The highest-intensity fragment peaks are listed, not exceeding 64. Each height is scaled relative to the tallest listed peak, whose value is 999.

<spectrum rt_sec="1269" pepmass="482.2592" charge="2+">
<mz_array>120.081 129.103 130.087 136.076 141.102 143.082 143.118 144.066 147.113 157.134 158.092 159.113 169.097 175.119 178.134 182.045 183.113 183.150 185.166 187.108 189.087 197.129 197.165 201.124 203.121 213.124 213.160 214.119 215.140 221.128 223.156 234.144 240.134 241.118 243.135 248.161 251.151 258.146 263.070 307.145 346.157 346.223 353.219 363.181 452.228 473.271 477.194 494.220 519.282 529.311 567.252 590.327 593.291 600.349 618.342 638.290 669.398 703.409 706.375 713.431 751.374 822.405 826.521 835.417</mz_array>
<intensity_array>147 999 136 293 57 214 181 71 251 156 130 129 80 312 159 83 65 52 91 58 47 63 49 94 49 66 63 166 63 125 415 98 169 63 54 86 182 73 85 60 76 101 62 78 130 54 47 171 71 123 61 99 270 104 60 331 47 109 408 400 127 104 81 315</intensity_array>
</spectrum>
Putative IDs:
- KEIVMMGR: 99%
Mods: none
Formula: C40H74N12O11S2
Theoretical neutral mass: 962.5041 Da
Mass error: -0.3 ppm
Explained intensity: 24%
Observed mass: 962.504 Da
Matched peaks:
175.119: y1
363.181: y3
494.220: y4
593.291: y5
706.375: y6
835.417: y7
258.146: b2
158.092: y1-NH3
346.157: y3-NH3
477.194: y4-NH3
240.134: b2-H2O
241.118: b2-NH3
353.219: b3-H2O

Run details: The digestion used trypsin. Fragment spectra were generated by HCD and measured on Q Exactive.